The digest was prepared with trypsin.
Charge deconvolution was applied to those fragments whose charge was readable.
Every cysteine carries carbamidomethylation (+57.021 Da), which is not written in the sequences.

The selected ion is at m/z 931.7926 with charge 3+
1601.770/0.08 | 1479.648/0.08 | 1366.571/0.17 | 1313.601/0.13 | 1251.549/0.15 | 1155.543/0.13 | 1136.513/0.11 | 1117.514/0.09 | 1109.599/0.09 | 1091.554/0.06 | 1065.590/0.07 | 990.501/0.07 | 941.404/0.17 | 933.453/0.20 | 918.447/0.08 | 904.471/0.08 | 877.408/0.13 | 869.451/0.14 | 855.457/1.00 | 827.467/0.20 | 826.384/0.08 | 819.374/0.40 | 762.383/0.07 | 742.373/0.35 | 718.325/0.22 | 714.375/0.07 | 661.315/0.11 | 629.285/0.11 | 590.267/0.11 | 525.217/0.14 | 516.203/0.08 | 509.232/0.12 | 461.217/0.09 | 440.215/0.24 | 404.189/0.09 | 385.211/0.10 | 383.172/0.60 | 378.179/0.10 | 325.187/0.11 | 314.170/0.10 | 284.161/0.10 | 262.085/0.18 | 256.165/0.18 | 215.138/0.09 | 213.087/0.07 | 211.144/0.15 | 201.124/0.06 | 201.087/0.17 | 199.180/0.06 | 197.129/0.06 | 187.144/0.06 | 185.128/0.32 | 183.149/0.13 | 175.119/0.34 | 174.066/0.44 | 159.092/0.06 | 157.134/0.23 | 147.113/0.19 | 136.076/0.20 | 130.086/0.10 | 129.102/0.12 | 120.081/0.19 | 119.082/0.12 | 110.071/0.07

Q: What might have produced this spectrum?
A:
1) RDEDLILPLNDSVSATLDTSIM[Oxidation]CAK - 0.99

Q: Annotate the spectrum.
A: 129.10 y1-H2O; 130.09 y1-NH3; 147.11 y1; 201.12 y2-NH3; 325.19 PLN internal; 378.18 y3; 383.17 b3-H2O; 440.22 PLND internal; 461.22 y4-CH4SO; 516.20 b4; 525.22 y4; 629.29 b5; 714.38 a6; 742.37 b6; 762.38 y7-CH4SO; 826.38 y7; 855.46 b7; 877.41 y8-CH4SO; 941.40 y8; 1065.59 b9; 1155.54 y10; 1313.60 y12

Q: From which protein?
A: Diphosphomevalonate decarboxylase (SFRICE_014998, A0A2H1W8I6, Spodoptera frugiperda), residues 22 to 46; it is shared, with other genes numbering 1.

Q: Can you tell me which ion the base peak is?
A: The ion b7 gives the peak at m/z 855.457; it corresponds to the first 7 residues (RDEDLIL), charge 1+.